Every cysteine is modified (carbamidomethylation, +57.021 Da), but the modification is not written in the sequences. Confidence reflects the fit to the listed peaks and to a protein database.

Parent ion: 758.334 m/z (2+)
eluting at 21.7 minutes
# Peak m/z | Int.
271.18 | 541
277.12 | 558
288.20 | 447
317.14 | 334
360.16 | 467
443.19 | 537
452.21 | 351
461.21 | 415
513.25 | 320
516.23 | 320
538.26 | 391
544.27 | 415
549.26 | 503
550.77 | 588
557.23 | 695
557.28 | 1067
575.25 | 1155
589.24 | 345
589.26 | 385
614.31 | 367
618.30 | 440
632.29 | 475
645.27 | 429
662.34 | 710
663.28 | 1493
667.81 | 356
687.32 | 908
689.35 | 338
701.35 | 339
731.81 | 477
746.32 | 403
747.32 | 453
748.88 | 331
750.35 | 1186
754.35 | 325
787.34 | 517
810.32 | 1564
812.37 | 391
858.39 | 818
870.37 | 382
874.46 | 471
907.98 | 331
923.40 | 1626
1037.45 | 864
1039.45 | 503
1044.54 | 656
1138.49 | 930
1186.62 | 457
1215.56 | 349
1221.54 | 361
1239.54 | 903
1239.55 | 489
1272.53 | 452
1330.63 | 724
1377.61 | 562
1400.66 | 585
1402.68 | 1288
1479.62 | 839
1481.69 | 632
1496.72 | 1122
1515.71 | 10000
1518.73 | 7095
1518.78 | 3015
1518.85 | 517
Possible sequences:
1) EFTTNLM(ox)EEEEK (prob. 99%)
Formula: C63H98N14O27S; Backbone bonds with an ion: 6 of 11; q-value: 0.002; Protein match: Myosin-9 (Myh9, Q8VDD5); Species: Mus musculus; Precursor neutral mass: 1514.653 Da
Marked peaks: 923.40 [y7]; 810.32 [y6]; 663.28 [y5]; 575.25 [b5-H2O]; 1138.49 [y9]; 1239.54 [y10]; 1037.45 [y8]; 277.12 [b2]; 360.16 [b3-H2O]; 645.27 [y5-H2O]; 746.32 [y6-CH4SO]; 516.23 [y4-H2O]

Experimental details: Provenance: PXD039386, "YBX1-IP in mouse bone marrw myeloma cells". Species sampled: Mus musculus. The enzyme used for digestion was trypsin. The measurements used Q Exactive HF as the mass spectrometer and CID for fragmentation.